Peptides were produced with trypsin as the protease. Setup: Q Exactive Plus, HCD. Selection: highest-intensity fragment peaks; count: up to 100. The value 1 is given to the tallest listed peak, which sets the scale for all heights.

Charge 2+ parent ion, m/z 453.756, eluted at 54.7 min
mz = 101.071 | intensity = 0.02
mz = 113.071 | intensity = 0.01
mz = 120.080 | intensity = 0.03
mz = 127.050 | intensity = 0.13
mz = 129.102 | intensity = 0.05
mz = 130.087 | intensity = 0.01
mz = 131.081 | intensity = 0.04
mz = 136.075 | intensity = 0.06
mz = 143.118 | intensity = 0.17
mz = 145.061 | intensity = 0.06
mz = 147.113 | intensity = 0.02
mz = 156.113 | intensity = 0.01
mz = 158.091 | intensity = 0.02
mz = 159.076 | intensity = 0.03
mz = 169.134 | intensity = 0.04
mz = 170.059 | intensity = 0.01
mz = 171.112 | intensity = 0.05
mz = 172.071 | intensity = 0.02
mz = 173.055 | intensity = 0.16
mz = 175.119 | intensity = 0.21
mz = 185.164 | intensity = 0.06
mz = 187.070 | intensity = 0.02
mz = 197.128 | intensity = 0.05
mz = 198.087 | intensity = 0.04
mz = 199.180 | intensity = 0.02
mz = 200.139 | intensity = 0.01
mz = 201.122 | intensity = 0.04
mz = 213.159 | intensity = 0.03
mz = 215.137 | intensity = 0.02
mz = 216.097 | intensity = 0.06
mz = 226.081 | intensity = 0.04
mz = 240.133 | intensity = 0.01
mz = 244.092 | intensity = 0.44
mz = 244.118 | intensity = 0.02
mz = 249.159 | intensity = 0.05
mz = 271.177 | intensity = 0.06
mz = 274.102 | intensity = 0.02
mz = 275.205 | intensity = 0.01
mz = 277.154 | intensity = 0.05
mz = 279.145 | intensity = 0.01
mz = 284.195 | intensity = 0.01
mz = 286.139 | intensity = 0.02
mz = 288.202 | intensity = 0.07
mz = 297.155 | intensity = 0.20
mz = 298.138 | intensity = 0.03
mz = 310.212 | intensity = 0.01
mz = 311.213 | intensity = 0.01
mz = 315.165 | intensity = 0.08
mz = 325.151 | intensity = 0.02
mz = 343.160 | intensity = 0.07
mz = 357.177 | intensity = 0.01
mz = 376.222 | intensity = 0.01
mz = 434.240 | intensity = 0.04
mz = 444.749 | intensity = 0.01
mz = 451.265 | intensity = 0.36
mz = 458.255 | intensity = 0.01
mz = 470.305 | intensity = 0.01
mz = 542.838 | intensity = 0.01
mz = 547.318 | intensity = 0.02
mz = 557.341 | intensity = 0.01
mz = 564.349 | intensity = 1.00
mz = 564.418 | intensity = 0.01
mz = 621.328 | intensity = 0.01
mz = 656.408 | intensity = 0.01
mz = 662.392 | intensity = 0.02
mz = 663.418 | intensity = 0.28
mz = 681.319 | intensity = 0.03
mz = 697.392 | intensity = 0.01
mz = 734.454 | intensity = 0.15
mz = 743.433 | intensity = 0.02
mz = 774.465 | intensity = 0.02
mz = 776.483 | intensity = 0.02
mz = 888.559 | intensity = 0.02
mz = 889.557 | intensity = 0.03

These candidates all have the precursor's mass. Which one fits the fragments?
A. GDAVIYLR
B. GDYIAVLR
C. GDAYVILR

(A)
Compare the matched b and y ions: 9 for A, 4 for B and 6 for C.

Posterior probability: 99%
Ions assigned:
136.075  Imm-Y
143.118  int(AV-CO)
145.061  a(2)
158.091  y(1)-NH3
159.076  int(DA-CO)
171.112  int(AV)
173.055  b(2)
175.119  y(1)
185.164  int(VI-CO)
187.070  int(DA)
213.159  int(VI)
216.097  a(3)
226.081  b(3)-H2O
244.092  b(3)
249.159  int(IY-CO)
271.177  y(2)-NH3
277.154  int(IY)
284.195  int(AVI)
286.139  int(DAV)
288.202  y(2)
315.165  a(4)
325.151  b(4)-H2O
343.160  b(4)
376.222  int(VIY)
434.240  y(3)-NH3
444.749  precursor-H2O(2+)
451.265  y(3)
547.318  y(4)-NH3
564.349  y(4)
663.418  y(5)
734.454  y(6)